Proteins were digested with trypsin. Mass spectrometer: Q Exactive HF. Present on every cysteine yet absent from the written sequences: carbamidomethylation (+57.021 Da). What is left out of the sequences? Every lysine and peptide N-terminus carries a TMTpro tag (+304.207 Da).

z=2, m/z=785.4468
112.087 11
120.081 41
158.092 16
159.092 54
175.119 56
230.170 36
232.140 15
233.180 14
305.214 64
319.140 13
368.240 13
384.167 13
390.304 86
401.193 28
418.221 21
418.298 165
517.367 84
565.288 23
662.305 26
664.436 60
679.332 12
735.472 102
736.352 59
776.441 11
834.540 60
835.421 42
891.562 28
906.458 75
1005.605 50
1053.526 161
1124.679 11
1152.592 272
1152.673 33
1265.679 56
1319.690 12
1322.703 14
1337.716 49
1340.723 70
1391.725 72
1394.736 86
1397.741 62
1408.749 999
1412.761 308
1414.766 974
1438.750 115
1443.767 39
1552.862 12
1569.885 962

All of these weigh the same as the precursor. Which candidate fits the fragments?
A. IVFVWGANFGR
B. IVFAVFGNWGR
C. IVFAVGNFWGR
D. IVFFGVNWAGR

Choose C, IVFAVGNFWGR.

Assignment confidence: 0.99
Fragment annotation: y1 = 175.119, y2 = 232.140, y3 = 418.221, y4 = 565.288, y5 = 679.332, y6 = 736.352, y7 = 835.421, y8 = 906.458, y9 = 1053.526, y10 = 1152.592, b1 = 418.298, b2 = 517.367, b3 = 664.436, b4 = 735.472, b5 = 834.540, b6 = 891.562, b7 = 1005.605, b8 = 1152.673, y1-NH3 = 158.092, y3-NH3 = 401.193, y5-NH3 = 662.305, a1 = 390.304, a8 = 1124.679, parent-H2O^2 = 776.441, parent = 1569.885, internal GNF = 319.140, Imm-R-NH3 = 112.087, Imm-F = 120.081, Imm-W = 159.092, whole tag = 305.214